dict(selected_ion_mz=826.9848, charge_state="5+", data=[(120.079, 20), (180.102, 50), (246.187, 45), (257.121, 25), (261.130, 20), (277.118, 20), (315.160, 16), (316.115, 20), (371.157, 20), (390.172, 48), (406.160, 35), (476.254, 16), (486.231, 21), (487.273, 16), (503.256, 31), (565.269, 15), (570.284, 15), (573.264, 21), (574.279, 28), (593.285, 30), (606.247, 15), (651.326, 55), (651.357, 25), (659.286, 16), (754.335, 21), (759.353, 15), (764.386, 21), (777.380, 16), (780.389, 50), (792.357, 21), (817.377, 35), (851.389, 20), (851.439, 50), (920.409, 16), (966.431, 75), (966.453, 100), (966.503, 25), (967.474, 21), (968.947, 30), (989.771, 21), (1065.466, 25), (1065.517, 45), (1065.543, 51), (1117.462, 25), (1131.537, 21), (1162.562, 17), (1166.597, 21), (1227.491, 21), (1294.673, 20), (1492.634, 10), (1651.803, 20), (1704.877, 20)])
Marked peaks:
246.19	y2
651.33	y5
780.39	y6
966.43	y8
1065.52	y9
968.95	y17²⁺
261.13	b2
390.17	b3
503.26	b4
574.28	b5
1651.80	b14
989.77	b28³⁺
1492.63	y13-NH3
817.38	b14-H2O²⁺
316.12	internal-DAE
486.23	internal-QQQT
120.08	immonium F
Top candidate: LM(ox)EIAQQQHAQQQTAGADASANNAKDDDVVDAEFEEVK [90%]
Chemical formula: C170H268N50O68S; Bond coverage: 12 of 37; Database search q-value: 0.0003; Protein match: Chaperone protein DnaK (dnaK, P0A6Z0); Protein positions: 598-635; Organism: Escherichia coli; Neutral mass: 4129.888 Da

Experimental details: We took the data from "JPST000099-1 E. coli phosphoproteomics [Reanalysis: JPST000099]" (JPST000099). Species of origin: Escherichia coli. Recorded for this sample: extract: phosphopeptide enrichment. The protease here was trypsin. Data acquired on TripleTOF 5600.